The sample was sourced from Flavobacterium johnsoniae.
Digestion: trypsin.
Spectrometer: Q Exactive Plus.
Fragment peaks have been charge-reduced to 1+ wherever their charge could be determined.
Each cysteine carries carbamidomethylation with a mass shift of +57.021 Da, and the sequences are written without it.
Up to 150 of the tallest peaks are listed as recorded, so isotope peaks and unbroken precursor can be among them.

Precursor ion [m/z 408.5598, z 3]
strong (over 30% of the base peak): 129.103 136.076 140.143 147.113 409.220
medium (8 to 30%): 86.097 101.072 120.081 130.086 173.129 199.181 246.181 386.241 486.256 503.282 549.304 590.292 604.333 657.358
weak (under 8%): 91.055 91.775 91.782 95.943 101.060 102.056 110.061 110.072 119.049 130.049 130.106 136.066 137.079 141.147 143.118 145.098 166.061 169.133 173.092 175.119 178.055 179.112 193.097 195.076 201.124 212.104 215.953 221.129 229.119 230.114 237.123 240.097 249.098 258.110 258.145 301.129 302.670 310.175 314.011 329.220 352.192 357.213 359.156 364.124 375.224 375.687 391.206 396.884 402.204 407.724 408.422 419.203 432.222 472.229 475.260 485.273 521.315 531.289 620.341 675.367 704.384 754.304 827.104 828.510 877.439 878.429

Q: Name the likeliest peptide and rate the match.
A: KSLGYATQEVK (0.99)

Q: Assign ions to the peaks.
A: 136.076 imm Y | 129.103 y1-H2O | 147.113 y1 | 86.097 imm L/I | 604.333 y5 | 549.304 b5 | 130.086 y1-NH3 | 486.256 y4-NH3 | 173.129 SL-CO internal | 386.241 b4 | 246.181 y2 | 657.358 y6-H2O | 503.282 y4 | 101.072 imm Q | 230.114 TQ internal | 357.213 y3-H2O | 877.439 y8-H2O | 620.341 b6 | 201.124 SL internal | 485.273 y4-H2O | 675.367 y6 | 258.145 SLG internal | 137.079 imm Y M+1 | 240.097 QE-H2O internal | 531.289 b5-H2O | 375.224 y3 | 359.156 TQE internal | 212.104 TQ-H2O internal | 102.056 imm E | 352.192 b7-H2O 2+ | 878.429 y8-NH3 | 302.670 y5 2+ | 130.106 y1-H2O M+1 | 258.110 QE internal | 173.092 AT internal | 329.220 b3 | 145.098 AT-CO internal | 229.119 EV internal | 179.112 y3-H2O 2+

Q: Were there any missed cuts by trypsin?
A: 1 (after K1).

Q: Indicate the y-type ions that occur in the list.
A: y1, y2, y3, y4, y5 and y6.